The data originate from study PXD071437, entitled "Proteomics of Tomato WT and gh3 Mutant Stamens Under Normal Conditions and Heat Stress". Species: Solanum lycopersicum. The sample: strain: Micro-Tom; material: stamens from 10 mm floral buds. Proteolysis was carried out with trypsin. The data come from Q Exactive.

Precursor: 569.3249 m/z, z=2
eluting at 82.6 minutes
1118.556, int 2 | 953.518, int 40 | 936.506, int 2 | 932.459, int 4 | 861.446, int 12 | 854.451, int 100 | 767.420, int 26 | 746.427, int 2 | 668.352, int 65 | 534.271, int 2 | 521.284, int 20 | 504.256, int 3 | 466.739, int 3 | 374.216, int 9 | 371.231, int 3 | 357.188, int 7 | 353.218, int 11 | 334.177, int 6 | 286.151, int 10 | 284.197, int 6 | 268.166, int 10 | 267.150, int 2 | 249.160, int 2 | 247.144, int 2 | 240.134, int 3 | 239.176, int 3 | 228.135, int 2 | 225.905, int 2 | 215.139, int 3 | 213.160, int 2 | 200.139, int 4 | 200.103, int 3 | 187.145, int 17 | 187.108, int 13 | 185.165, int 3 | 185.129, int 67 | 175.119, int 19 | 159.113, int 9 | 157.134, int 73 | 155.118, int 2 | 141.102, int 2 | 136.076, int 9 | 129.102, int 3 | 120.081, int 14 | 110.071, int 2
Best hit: ALVSVFFAQR
Conf.: almost certain
Monoisotopic mass: 1136.6342 Da
Error: +0.9 ppm
Matched intensity: 85%
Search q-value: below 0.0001
Source protein: Uncharacterized protein (A0A3Q7JDN9)
Residues: 313-322
Protein's organism: Solanum lycopersicum
Matched peaks:
1118.556, int 2 ? | 953.518, int 40 y8 | 936.506, int 2 ? | 932.459, int 4 ? | 861.446, int 12 ? | 854.451, int 100 y7 | 767.420, int 26 y6 | 746.427, int 2 b7-H2O | 668.352, int 65 y5 | 534.271, int 2 ? | 521.284, int 20 y4 | 504.256, int 3 y4-NH3 | 466.739, int 3 ? | 374.216, int 9 y3 | 371.231, int 3 b4 | 357.188, int 7 y3-NH3 | 353.218, int 11 b4-H2O | 334.177, int 6 SVF internal | 286.151, int 10 y2-NH3 | 284.197, int 6 b3 | 268.166, int 10 ? | 267.150, int 2 ? | 249.160, int 2 ? | 247.144, int 2 VF internal | 240.134, int 3 ? | 239.176, int 3 ? | 228.135, int 2 ? | 225.905, int 2 ? | 215.139, int 3 ? | 213.160, int 2 LV internal | 200.139, int 4 ? | 200.103, int 3 AQ internal | 187.145, int 17 ? | 187.108, int 13 VS internal | 185.165, int 3 LV-CO internal | 185.129, int 67 b2 | 175.119, int 19 y1 | 159.113, int 9 VS-CO internal | 157.134, int 73 a2 | 155.118, int 2 ? | 141.102, int 2 ? | 136.076, int 9 ? | 129.102, int 3 ? | 120.081, int 14 imm F | 110.071, int 2 ?